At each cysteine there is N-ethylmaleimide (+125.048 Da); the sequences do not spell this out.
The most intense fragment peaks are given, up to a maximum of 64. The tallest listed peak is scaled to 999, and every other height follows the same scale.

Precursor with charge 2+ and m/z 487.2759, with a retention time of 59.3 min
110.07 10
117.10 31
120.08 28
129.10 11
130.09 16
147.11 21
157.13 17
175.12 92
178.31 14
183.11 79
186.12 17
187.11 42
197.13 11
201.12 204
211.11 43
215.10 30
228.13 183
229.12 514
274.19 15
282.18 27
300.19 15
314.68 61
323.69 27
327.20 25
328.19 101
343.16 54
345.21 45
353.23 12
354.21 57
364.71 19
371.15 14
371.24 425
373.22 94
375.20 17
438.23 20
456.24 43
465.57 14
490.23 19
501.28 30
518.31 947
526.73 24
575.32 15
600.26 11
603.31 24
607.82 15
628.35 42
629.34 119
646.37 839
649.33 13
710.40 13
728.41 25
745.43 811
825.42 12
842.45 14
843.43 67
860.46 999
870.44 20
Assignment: IDVQFPVR
Certainty: near certain, 99%
Competing matches: -
PTMs: none; Chemical formula: C45H72N12O12; Calculated monoisotopic mass: 972.5393 Da; Precursor mass error: -2.1 ppm; Matched intensity: 92%; Bonds covered: 7 of 7; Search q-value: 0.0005; Measured neutral mass: 972.537 Da; Residues the ladder does not order: none
Peaks accounted for: y1 = 175.12; y2 = 274.19; y3 = 371.24; y4 = 518.31; y5 = 646.37; y5++ = 323.69; y6 = 745.43; y6++ = 373.22; y7 = 860.46; b2 = 229.12; b3 = 328.19; b4 = 456.24; b5 = 603.31; y3-H2O = 353.23; y3-NH3 = 354.21; y4-NH3 = 501.28; y5-NH3 = 629.34; y6-NH3 = 728.41; y6-NH3++ = 364.71; y7-H2O = 842.45; y7-NH3 = 843.43; b2-H2O = 211.11; b4-H2O = 438.23; a2 = 201.12; a3 = 300.19; a5 = 575.32; int DV-CO = 187.11; int PV = 197.13; int DV = 215.10; int VQ = 228.13; int DVQ = 343.16; int VQF = 375.20; int DVQF = 490.23; immonium F = 120.08

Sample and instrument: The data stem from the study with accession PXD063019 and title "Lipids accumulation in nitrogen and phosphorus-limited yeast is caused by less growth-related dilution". The study's record names Yarrowia lipolytica and Rhodotorula toruloides. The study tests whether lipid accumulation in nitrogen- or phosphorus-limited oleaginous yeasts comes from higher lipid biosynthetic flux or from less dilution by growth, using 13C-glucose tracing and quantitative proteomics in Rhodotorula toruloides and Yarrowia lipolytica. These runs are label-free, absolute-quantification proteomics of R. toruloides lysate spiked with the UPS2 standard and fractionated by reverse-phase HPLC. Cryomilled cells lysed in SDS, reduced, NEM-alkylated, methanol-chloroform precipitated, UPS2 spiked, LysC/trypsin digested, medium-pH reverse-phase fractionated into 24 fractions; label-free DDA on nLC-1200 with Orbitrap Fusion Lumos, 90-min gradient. Enzyme used for proteolysis: trypsin. Which fragmentation method? HCD.